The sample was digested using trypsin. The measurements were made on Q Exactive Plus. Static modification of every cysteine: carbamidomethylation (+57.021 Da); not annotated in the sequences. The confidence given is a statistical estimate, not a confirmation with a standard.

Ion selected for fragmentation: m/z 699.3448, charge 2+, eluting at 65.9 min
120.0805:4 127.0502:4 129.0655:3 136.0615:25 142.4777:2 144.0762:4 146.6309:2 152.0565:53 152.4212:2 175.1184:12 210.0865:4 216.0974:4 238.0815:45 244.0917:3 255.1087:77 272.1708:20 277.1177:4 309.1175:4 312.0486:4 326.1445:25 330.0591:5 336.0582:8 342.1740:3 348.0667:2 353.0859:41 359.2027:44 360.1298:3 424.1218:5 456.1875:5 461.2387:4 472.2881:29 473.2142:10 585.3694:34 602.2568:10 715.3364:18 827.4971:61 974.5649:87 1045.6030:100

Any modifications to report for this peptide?
Yes, it bears phosphorylation on S1.

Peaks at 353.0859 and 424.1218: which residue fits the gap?
The difference is 71.0359, which corresponds to alanine (A), residue mass 71.0371.

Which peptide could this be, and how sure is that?
S[Phospho]GQAFELILSPR
Posterior probability: 0.99

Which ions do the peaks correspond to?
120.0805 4 F immonium
127.0502 4 b2-H3PO4+
129.0655 3 unknown
136.0615 25 unknown
142.4777 2 unknown
144.0762 4 unknown
146.6309 2 unknown
152.0565 53 unknown
152.4212 2 unknown
175.1184 12 y1+
210.0865 4 unknown
216.0974 4 unknown
238.0815 45 unknown
244.0917 3 unknown
255.1087 77 b3-H3PO4+
272.1708 20 y2+
277.1177 4 FE internal
309.1175 4 unknown
312.0486 4 unknown
326.1445 25 b4-H3PO4+
330.0591 5 unknown
336.0582 8 b3-NH3+
342.1740 3 y3-NH3+
348.0667 2 unknown
353.0859 41 b3+
359.2027 44 y3+
360.1298 3 unknown
424.1218 5 b4+
456.1875 5 unknown
461.2387 4 AFEL internal
472.2881 29 y4+
473.2142 10 b5-H3PO4+
585.3694 34 y5+
602.2568 10 b6-H3PO4+
715.3364 18 b7-H3PO4+
827.4971 61 y7+
974.5649 87 y8+
1045.6030 100 y9+

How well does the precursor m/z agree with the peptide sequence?
A theoretical m/z of 699.3449 puts the error at -0.1 ppm.